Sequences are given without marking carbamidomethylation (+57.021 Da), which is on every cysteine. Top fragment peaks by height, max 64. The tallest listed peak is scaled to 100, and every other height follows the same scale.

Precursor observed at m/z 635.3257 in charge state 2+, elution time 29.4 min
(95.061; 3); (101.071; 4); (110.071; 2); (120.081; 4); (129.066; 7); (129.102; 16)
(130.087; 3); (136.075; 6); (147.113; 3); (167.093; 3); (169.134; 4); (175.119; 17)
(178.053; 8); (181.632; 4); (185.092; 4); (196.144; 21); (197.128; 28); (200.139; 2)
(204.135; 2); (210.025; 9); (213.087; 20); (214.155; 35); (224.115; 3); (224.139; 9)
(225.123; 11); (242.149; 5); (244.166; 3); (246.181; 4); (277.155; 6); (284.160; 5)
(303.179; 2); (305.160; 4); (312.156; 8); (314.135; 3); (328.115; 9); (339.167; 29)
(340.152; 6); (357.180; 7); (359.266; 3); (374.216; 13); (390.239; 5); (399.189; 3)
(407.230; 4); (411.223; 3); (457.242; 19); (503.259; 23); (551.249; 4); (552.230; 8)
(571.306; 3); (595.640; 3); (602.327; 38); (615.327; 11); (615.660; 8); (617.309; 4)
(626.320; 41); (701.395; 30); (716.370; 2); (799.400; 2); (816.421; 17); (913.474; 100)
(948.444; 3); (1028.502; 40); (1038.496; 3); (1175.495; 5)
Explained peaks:
  101.071 a1
  175.119 y1
  185.092 internal-DP-CO
  213.087 internal-DP
  214.155 a2
  224.139 b2-H2O
  225.123 b2-NH3
  242.149 b2
  303.179 y2
  312.156 internal-PDV
  328.115 internal-DPD
  339.167 b3-H2O
  340.152 b3-NH3
  357.180 b3
  374.216 y3
  411.223 internal-PDVV
  457.242 y8^2+
  503.259 y4
  551.249 b5-H2O
  552.230 b5-NH3
  602.327 y5
  626.320 p-H2O^2+
  701.395 y6
  799.400 y7-NH3
  816.421 y7
  913.474 y8
  1028.502 y9
Proposed sequence: QIDPDVVEAQR
Confidence: 99%
Competing matches: none in contention
Modified residues: none; Molecular formula: C53H88N16O20; Monoisotopic mass: 1268.6361 Da; Intensity explained: 70%; Bond coverage: 9 of 10; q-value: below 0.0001; Protein match: Deubiquitinating protein VCPIP1 (Vcpip1, Q8CDG3); Precursor neutral mass: 1268.637 Da; Order not shown by the fragments: Q1-I2

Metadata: Material from Mus musculus was analysed. The sample: material: keratinocytes; genotype: Cre-inducible TurboID-MAP3K1 transgenic. Cleaved with trypsin. The instrument was Orbitrap Eclipse, and the fragmentation method was HCD.